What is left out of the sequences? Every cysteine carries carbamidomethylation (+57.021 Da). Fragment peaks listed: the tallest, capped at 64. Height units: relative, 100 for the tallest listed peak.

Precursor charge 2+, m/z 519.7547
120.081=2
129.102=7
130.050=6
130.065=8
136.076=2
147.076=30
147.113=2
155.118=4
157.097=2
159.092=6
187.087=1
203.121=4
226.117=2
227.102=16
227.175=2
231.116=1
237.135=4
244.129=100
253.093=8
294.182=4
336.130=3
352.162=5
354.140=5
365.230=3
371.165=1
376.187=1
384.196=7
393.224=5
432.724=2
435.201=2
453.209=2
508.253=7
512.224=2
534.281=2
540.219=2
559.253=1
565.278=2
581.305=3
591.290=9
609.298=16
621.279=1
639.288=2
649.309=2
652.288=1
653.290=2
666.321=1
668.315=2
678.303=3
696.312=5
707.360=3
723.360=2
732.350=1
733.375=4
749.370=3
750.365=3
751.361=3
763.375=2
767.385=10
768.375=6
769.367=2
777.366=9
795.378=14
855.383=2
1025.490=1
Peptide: GVVHDTWPQ
P(correct): 0.99
Theoretical neutral mass: 1037.4930 Da; Error: +1.7 ppm; Bonds covered: 6 of 8; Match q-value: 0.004; Precursor neutral mass: 1037.495 Da
Peaks accounted for: a2 at 129.102 | y1-NH3 at 130.050 | y1 at 147.076 | b2 at 157.097 | Imm-W at 159.092 | y2-H2O at 226.117 | y2-NH3 at 227.102 | int VH at 237.135 | y2 at 244.129 | int HD at 253.093 | int HDT-H2O at 336.130 | int VHD at 352.162 | int HDT at 354.140 | a4 at 365.230 | b4 at 393.224 | int VHDT at 453.209 | b5 at 508.253 | int HDTW at 540.219 | a6 at 581.305 | b6-H2O at 591.290 | b6 at 609.298 | a7 at 767.385 | b7-H2O at 777.366 | b7 at 795.378

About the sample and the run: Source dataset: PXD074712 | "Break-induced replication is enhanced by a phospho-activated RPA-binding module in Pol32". The study covers Escherichia coli and Saccharomyces cerevisiae. The sample: material: recombinant Trx-Pol32 RBM (aa 248-264) fusion protein expressed in E. coli; treatment: in vitro kinase reaction with TAP-tagged Cdc5. Proteins were cut into peptides with trypsin. Fragmentation by HCD; spectra measured on Orbitrap Exploris 480.